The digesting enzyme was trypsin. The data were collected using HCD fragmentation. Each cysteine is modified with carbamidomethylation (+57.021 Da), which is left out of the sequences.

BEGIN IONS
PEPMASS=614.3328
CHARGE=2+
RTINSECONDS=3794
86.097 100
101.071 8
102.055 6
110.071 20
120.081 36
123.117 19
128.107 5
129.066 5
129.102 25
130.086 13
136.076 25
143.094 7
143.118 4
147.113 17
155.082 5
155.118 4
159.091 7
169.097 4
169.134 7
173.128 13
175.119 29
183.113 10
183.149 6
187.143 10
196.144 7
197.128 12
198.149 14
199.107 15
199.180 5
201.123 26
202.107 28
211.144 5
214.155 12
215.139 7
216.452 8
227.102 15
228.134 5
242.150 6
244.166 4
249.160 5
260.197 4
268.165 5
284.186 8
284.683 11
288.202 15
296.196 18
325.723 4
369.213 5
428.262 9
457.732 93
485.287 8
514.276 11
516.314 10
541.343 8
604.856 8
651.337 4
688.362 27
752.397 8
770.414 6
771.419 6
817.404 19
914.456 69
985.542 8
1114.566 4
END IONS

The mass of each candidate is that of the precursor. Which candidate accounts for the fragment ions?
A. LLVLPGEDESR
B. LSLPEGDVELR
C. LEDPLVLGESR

B fits best.

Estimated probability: 0.99
Explained peaks: 175.119 y(1); 288.202 y(2); 516.314 y(4); 688.362 y(6); 817.404 y(7); 914.456 y(8); 457.732 y(8)++; 514.276 y(9)++; 1114.566 y(10); 201.123 b(2); 183.113 b(2)-H2O; 296.196 b(3)-H2O; 173.128 a(2); 183.149 int(LP-CO); 199.107 int(PE-CO); 211.144 int(LP); 227.102 int(PE); 86.097 L/I immonium; 102.055 E immonium